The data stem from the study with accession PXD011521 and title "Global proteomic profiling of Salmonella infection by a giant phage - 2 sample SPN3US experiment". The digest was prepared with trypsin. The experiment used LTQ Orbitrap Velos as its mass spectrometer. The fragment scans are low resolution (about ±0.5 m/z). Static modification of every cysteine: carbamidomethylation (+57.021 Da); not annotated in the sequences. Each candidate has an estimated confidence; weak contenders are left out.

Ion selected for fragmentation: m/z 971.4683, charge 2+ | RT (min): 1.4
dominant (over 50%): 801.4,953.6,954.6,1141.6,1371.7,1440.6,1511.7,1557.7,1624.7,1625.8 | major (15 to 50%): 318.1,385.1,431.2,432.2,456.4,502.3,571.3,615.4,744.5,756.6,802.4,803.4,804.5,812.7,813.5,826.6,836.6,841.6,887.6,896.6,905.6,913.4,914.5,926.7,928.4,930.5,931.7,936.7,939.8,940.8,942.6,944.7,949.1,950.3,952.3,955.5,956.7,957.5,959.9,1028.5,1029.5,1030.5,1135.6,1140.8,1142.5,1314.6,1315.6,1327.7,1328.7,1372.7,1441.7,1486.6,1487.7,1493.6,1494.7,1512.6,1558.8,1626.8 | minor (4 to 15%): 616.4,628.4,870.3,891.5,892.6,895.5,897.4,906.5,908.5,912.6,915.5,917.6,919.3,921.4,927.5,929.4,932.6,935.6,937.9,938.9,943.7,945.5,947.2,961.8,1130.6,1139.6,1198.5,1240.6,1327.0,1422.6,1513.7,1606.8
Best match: GDVLADGPSTDLGELALGQN (99%)
Molecular formula: C81H132N22O33
Calculated monoisotopic mass: 1940.9327 Da
Error: -5.5 ppm
Explained intensity: 56%
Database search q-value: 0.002
Measured neutral mass: 1940.922 Da
Peptide ends: one end was not made by the enzyme
Order not fixed by the main ion series: G1-L4, P8-S9, G18-N20
Peak annotations: {"y3": 318.1, "b4": 385.1, "y4": 431.2, "b5": 456.4, "y5": 502.3, "b6": 571.3, "y6": 615.4, "y6 M+1": 616.4, "b7": 628.4, "y7": 744.5, "y8": 801.4, "y8 M+1": 802.4, "b10-H2O": 895.5, "b10": 913.4, "y9": 914.5, "y9 M+1": 915.5, "b11": 1028.5, "y10": 1029.5, "y10 M+1": 1030.5, "y11": 1130.6, "b12": 1141.6, "b12 M+1": 1142.5, "b13": 1198.5, "y13": 1314.6, "y13 M+1": 1315.6, "b14": 1327.7, "b14 M+1": 1328.7, "y14": 1371.7, "y14 M+1": 1372.7, "b15-H2O": 1422.6, "b15": 1440.6, "b15 M+1": 1441.7, "y15": 1486.6, "y15 M+1": 1487.7, "b16-H2O": 1493.6, "b16-H2O M+1": 1494.7, "b16": 1511.7, "b16 M+1": 1512.6, "y16": 1557.7, "y16 M+1": 1558.8, "b17-H2O": 1606.8, "b17": 1624.7, "b17 M+1": 1625.8}